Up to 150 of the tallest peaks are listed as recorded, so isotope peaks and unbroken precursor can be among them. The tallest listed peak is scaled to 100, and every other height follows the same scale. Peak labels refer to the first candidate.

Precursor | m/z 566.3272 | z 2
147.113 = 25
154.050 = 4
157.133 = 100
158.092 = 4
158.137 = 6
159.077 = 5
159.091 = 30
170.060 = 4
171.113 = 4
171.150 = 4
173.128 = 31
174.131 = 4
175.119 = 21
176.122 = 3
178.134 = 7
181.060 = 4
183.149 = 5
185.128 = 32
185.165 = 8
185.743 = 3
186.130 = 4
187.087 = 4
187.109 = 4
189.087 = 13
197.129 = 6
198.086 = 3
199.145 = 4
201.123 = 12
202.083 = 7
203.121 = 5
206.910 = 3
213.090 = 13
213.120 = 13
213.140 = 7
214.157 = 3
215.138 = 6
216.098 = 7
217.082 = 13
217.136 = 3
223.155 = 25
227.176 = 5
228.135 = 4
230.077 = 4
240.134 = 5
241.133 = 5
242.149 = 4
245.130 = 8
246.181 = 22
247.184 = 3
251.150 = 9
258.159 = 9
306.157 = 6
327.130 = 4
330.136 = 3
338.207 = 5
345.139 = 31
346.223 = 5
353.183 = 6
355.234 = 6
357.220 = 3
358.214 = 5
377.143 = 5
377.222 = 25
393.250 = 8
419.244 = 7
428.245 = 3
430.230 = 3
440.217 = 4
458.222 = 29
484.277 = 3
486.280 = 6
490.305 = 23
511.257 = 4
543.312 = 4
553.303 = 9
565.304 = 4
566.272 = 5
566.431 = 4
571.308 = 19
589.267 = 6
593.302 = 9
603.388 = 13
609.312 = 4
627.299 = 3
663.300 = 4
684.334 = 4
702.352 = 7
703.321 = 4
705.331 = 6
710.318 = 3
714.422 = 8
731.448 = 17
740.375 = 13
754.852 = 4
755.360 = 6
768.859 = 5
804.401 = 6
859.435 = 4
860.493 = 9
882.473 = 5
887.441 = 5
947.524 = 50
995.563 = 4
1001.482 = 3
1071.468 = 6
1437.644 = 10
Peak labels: 157.133 (a2), 947.524 (y8), 185.128 (b2), 345.139 (int. SEQ), 458.222 (int. LSEQ), 377.222 (y3), 147.113 (y1), 490.305 (y4), 246.181 (y2), 731.448 (y6), 603.388 (y5), 860.493 (y7), 714.422 (y6-NH3), 158.137 (a2 isotope), 355.234 (int. QIL), 358.214 (int. ILM), 327.130 (int. SEQ-H2O), 186.130 (b2 isotope), 484.277 (int. EQIL), 247.184 (y2 isotope)
Best match: ALSEQILMVK (confident, 99%)
Theoretical neutral mass: 1130.6369 Da; Share of listed intensity explained: 42%; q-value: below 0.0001; From protein: Nuclear receptor-interacting protein 1 (NRIP1, P48552); Location: 745-754; Taxon: Homo sapiens; Neutral mass: 1130.640 Da; Order not shown by the fragments: A1-L2

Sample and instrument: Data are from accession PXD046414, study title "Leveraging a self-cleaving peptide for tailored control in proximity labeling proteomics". Source organism: Homo sapiens. The protease here was trypsin. The data come from Q Exactive HF. Multiply charged fragments may be listed at their singly charged m/z, since the data were charge-deconvoluted.